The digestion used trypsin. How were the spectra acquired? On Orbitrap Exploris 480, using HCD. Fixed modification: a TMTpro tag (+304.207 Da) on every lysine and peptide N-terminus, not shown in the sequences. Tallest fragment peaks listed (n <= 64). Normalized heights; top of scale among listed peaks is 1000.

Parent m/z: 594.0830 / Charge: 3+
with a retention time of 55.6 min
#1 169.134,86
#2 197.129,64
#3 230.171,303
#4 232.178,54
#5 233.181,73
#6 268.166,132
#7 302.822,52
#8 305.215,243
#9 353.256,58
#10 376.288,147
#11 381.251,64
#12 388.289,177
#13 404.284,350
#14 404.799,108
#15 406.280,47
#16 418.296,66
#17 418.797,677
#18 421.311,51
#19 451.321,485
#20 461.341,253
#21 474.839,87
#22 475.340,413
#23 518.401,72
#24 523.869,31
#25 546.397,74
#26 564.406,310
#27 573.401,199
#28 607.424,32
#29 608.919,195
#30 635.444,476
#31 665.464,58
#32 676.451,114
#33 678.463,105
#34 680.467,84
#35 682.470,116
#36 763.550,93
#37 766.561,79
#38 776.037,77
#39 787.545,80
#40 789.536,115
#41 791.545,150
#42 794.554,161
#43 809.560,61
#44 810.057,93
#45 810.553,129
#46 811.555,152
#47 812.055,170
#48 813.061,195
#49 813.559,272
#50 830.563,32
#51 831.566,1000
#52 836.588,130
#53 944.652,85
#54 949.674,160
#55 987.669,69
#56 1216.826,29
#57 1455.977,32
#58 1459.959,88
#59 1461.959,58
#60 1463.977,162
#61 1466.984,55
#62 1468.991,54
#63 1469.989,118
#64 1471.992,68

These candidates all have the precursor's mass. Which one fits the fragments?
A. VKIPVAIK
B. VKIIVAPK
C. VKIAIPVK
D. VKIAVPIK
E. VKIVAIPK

Answer: A

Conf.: confident
Peak assignments:
m/z 451.321: y1
m/z 564.406: y2
m/z 635.444: y3
m/z 831.566: y5
m/z 944.652: y6
m/z 404.284: b1
m/z 836.588: b2
m/z 418.797: b2 2+
m/z 949.674: b3
m/z 475.340: b3 2+
m/z 523.869: b4 2+
m/z 573.401: b5 2+
m/z 1216.826: b6
m/z 608.919: b6 2+
m/z 665.464: b7 2+
m/z 546.397: y2-H2O
m/z 680.467: y7-NH3 2+
m/z 376.288: a1
m/z 169.134: PV-CO internal
m/z 197.129: PV internal
m/z 268.166: PVA internal
m/z 381.251: IPVA internal
m/z 305.215: whole tag